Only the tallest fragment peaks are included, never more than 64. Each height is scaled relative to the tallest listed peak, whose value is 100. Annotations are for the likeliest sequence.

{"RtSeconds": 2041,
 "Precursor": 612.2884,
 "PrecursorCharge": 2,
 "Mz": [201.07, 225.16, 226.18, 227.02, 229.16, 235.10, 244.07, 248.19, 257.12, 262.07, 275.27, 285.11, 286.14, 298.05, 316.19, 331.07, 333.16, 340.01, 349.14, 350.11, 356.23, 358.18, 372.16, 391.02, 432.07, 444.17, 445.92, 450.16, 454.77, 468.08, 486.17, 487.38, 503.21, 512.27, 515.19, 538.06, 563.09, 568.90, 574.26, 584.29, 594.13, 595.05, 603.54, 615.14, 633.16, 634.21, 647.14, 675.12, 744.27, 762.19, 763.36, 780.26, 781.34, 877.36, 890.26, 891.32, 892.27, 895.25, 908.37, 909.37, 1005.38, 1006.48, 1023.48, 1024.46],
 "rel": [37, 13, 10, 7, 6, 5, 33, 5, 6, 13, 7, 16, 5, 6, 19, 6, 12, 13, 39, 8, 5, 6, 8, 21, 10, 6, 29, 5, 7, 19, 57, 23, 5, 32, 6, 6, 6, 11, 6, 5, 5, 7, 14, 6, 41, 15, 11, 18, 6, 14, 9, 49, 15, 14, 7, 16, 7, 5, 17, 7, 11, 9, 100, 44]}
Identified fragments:
* 262.07 = y2 +DK
* 349.14 = y3 +S
* 486.17 = y4 +H
* 633.16 = y5 +F
* 780.26 = y6 +F
* 908.37 = y7 +Q
* 454.77 = y7²⁺
* 1023.48 = y8 +D
* 512.27 = y8²⁺
* 568.90 = y9²⁺ +I
* 201.07 = b2 +SI
* 316.19 = b3 +D
* 444.17 = b4 +Q
* 244.07 = y2-H2O
* 331.07 = y3-H2O
* 468.08 = y4-H2O
* 891.32 = y7-NH3
* 1005.38 = y8-H2O
* 298.05 = b3-H2O
* 574.26 = b5-NH3
* 603.54 = precursor-H2O²⁺
* 350.11 = y3 M+1
* 634.21 = y5 M+1
* 781.34 = y6 M+1
* 892.27 = y7-NH3 M+1
* 909.37 = y7 M+1
* 1024.46 = y8 M+1
Shortlist:
- SIDQFFHSDK, probability 0.99
Modified residues: none
Chemical formula: C55H78N14O18
Calculated monoisotopic mass: 1222.5619 Da
Error: +0.3 ppm
Cleavages seen: 8 of 9
Source protein: Uncharacterized ATPase YjoB (yjoB, O34703)
Position in protein: 200-209
Neutral mass: 1222.562 Da
Order not shown by the fragments: D9-K10

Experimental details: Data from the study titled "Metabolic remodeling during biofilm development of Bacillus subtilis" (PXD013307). Sample origin: Bacillus subtilis subsp. subtilis NCIB 3610 = ATCC 6051 = DSM 10. The sample: strain: NCIB 3610; material: pellicle biofilm cells; time: 32 h. Enzyme: trypsin. Fragmentation used: HCD. Fragment tolerance: 0.5 m/z.